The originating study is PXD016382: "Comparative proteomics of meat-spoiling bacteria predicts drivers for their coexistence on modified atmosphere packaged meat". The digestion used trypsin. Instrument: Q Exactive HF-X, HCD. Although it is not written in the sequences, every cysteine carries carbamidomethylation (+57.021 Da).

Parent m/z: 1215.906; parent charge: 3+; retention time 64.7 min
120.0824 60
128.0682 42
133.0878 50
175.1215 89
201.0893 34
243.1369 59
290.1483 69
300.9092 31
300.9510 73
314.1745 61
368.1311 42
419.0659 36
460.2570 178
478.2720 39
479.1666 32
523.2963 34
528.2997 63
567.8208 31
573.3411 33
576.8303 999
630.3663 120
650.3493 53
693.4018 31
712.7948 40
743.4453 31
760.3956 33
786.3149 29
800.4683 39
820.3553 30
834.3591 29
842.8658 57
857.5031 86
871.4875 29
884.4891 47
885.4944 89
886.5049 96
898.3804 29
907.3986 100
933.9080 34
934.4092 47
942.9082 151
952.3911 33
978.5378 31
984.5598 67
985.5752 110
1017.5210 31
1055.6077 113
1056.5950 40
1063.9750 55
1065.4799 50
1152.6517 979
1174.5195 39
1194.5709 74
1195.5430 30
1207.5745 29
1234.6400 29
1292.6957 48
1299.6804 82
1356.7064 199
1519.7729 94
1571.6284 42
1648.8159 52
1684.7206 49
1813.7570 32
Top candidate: AEGNDEAHQLDEDFLEALEYGM[Oxidation]PPTGGLGIGIDR (prob. 99%)
Modifications: oxidation on M22
Elemental formula: C156H237N41O58S
Calculated monoisotopic mass: 3644.6577 Da
Explained intensity: 81%
Backbone bonds with an ion: 22 of 33
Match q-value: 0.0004
Protein match: Lysine--tRNA ligase (lysS, A0A5F0MW90)
Position in protein: 443-476
Protein's organism: Carnobacterium divergens
Order not fixed by the main ion series: A1-E2, G3-Q9, D11-D13, P24-T25, G31-I32
Peak identities: 120.0824 = imm(F), 175.1215 = y1, 201.0893 = b2, 243.1369 = internal LE, 290.1483 = y2, 314.1745 = internal LEA, 368.1311 = internal YGM[Oxidation], 460.2570 = y4, 523.2963 = internal PPTGGL, 528.2997 = y11(2+), 567.8208 = y12-18(2+), 573.3411 = y5, 576.8303 = y12(2+), 630.3663 = y6, 650.3493 = y13(2+), 712.7948 = b13(2+), 743.4453 = y7, 760.3956 = y15(2+), 786.3149 = b14(2+), 800.4683 = y8, 834.3591 = b15-17(2+), 842.8658 = b15(2+), 857.5031 = y9, 898.3804 = b16-18(2+), 907.3986 = b16(2+), 933.9080 = b17-18(2+), 934.4092 = b17-17(2+), 942.9082 = b17(2+), 952.3911 = b9, 1055.6077 = y11, 1063.9750 = b19(2+), 1065.4799 = b10, 1152.6517 = y12, 1194.5709 = prec-64(3+), 1299.6804 = y13, 1356.7064 = y14, 1519.7729 = y15, 1571.6284 = b14, 1648.8159 = y16, 1684.7206 = b15, 1813.7570 = b16